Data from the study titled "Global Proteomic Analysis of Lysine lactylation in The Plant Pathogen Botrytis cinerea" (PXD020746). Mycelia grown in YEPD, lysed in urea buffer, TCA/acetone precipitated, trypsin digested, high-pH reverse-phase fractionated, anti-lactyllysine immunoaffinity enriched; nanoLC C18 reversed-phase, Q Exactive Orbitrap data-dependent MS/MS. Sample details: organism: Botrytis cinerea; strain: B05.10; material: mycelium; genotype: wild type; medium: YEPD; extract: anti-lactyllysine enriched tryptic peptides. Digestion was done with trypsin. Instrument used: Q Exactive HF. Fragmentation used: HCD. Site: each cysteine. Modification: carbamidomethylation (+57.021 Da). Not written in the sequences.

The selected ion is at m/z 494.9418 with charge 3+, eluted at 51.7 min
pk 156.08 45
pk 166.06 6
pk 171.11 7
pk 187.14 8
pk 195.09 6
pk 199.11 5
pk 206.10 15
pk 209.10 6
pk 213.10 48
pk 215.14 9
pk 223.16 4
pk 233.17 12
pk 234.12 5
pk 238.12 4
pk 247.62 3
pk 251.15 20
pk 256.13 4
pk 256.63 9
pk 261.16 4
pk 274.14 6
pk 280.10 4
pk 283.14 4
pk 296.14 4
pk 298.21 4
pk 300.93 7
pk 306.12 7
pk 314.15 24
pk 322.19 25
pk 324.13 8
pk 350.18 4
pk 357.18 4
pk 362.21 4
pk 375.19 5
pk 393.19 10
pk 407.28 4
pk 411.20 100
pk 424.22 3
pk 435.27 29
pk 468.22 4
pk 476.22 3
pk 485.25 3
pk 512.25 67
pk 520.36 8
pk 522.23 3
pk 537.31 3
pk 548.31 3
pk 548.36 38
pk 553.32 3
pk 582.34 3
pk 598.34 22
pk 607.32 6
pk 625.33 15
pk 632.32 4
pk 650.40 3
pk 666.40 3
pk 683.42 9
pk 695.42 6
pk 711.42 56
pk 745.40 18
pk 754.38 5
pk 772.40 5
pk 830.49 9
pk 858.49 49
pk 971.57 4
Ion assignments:
- 156.08: y1 +H
- 213.10: y2 +G
- 314.15: y3 +T
- 411.20: y4 +P
- 206.10: y4++
- 512.25: y5 +T
- 256.63: y5++
- 625.33: y6 +I
- 772.40: y7 +F
- 251.15: b2 +IH
- 322.19: b3 +A
- 435.27: b4 +L
- 548.36: b5 +L
- 711.42: b6 +Y
- 858.49: b7 +F
- 971.57: b8 +I
- 195.09: y2-H2O
- 296.14: y3-H2O
- 393.19: y4-H2O
- 247.62: y5-H2O++
- 607.32: y6-H2O
- 754.38: y7-H2O
- 223.16: a2
- 407.28: a4
- 520.36: a5
- 683.42: a6
- 830.49: a7
- 171.11: int. TP-CO
- 187.14: int. IT-CO
- 199.11: int. TP
- 209.10: int. HA
- 215.14: int. IT
- 233.17: int. FI-CO
- 238.12: int. PTG-H2O
- 256.13: int. PTG
- 261.16: int. FI
- 298.21: int. ALL
- 357.18: int. TPTG
- 362.21: int. FIT
- 424.22: int. LYF
What it could be:
* IHALLYFITPTGH - near certain
Modifications: none; Molecular formula: C72H107N17O17; Precursor mass error: +0.3 ppm; Matched intensity: 83%; Cleavages seen: 11 of 12; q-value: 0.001; Order not fixed by the main ion series: I1-H2